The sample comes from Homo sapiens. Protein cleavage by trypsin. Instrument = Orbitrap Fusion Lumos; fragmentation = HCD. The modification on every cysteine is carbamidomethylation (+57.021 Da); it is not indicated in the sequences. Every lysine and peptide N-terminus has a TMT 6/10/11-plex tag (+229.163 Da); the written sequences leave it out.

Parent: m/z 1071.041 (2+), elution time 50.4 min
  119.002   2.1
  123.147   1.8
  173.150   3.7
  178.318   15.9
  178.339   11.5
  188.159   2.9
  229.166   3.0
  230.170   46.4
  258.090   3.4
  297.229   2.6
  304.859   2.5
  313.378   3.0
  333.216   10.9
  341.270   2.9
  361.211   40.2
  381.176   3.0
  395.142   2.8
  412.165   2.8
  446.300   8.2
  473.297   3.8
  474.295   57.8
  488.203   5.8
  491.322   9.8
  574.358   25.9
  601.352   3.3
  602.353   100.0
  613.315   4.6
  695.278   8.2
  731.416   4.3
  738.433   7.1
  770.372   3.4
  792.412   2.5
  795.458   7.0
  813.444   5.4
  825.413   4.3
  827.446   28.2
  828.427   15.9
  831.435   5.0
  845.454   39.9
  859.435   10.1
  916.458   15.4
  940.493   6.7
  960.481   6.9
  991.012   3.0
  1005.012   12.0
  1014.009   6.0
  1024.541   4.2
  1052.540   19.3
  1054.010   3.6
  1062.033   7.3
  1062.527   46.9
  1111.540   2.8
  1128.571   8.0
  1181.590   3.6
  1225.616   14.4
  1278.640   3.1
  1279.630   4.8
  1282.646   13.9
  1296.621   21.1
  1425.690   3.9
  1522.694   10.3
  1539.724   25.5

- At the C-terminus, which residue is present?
  Asparagine [N].

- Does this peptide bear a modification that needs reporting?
  No reportable modification.

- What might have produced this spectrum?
  #1 MLQPCGPPADKPEEN, probability 99%

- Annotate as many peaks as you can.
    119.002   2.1 [n/a]
  123.147   1.8 [n/a]
  173.150   3.7 [n/a]
  178.318   15.9 [n/a]
  178.339   11.5 [n/a]
  188.159   2.9 [n/a]
  229.166   3.0 [n/a]
  230.170   46.4 [tag ion]
  258.090   3.4 [internal PC]
  297.229   2.6 [n/a]
  304.859   2.5 [n/a]
  313.378   3.0 [n/a]
  333.216   10.9 [a1+]
  341.270   2.9 [n/a]
  361.211   40.2 [b1+]
  381.176   3.0 [internal PPAD]
  395.142   2.8 [n/a]
  412.165   2.8 [internal PCGP]
  446.300   8.2 [a2+]
  473.297   3.8 [n/a]
  474.295   57.8 [b2+]
  488.203   5.8 [y4+]
  491.322   9.8 [n/a]
  574.358   25.9 [a3+]
  601.352   3.3 [n/a]
  602.353   100.0 [b3+]
  613.315   4.6 [y9++]
  695.278   8.2 [n/a]
  731.416   4.3 [n/a]
  738.433   7.1 [internal PPADK]
  770.372   3.4 [y12++]
  792.412   2.5 [n/a]
  795.458   7.0 [n/a]
  813.444   5.4 [n/a]
  825.413   4.3 [n/a]
  827.446   28.2 [b11++]
  828.427   15.9 [y5-NH3+]
  831.435   5.0 [a5+]
  845.454   39.9 [y5+]
  859.435   10.1 [b5+]
  916.458   15.4 [b6+]
  940.493   6.7 [b13++]
  960.481   6.9 [y6+]
  991.012   3.0 [n/a]
  1005.012   12.0 [b14++]
  1014.009   6.0 [n/a]
  1024.541   4.2 [n/a]
  1052.540   19.3 [n/a]
  1054.010   3.6 [n/a]
  1062.033   7.3 [prec-H2O++]
  1062.527   46.9 [prec-NH3++]
  1111.540   2.8 [y8-NH3+]
  1128.571   8.0 [y8+]
  1181.590   3.6 [b9+]
  1225.616   14.4 [y9+]
  1278.640   3.1 [n/a]
  1279.630   4.8 [n/a]
  1282.646   13.9 [y10+]
  1296.621   21.1 [b10+]
  1425.690   3.9 [n/a]
  1522.694   10.3 [y12-NH3+]
  1539.724   25.5 [y12+]